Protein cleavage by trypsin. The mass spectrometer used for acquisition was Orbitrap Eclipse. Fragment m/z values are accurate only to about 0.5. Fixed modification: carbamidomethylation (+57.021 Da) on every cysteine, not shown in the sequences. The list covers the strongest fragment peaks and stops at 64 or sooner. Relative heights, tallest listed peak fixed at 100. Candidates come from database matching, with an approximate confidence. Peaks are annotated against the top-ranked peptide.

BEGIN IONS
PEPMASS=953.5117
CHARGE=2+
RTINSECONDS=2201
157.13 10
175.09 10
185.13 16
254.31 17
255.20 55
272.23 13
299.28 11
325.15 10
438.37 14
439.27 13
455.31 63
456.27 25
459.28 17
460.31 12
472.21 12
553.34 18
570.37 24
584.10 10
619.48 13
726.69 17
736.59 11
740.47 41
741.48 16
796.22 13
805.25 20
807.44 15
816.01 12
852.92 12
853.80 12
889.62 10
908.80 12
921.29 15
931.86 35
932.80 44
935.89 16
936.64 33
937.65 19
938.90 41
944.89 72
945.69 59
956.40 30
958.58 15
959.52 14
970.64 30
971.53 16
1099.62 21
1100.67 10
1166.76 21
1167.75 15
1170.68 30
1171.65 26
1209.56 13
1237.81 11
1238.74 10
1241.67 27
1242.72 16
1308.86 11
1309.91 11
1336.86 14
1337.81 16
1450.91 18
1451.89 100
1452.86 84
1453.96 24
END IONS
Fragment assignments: {"a2 or y1-H2O": 157.13, "y1": 175.09, "b2": 185.13, "y2-H2O": 254.31, "y2-NH3": 255.20, "y2": 272.23, "b3": 299.28, "b4-NH3 or y4-H2O": 438.37, "b4": 455.31, "y6-NH3": 553.34, "y6": 570.37, "b11^2": 584.10, "b12^2": 619.48, "y15^2": 726.69, "b7": 736.59, "y8": 740.47, "y8 13C": 741.48, "b8": 807.44, "b9": 936.64, "b9 13C": 937.65, "parent-H2O^2": 944.89, "y10": 970.64, "y10 13C": 971.53, "y11": 1099.62, "y11 13C": 1100.67, "b11": 1166.76, "b11 13C": 1167.75, "y12": 1170.68, "y12 13C": 1171.65, "b12": 1237.81, "b12 13C": 1238.74, "y13": 1241.67, "y13 13C": 1242.72, "b13": 1336.86, "b15": 1450.91, "y15": 1451.89, "y15 13C": 1452.86}
Top candidate: LANRPLAAETEAVGGPSPR, 0.90
Modified residues: none; Elemental formula: C81H136N26O27; Calculated monoisotopic mass: 1905.0068 Da; Measured neutral mass: 1905.009 Da; Residues the ladder does not order: L1-A2, P5-L6, T10-E11, P16-S17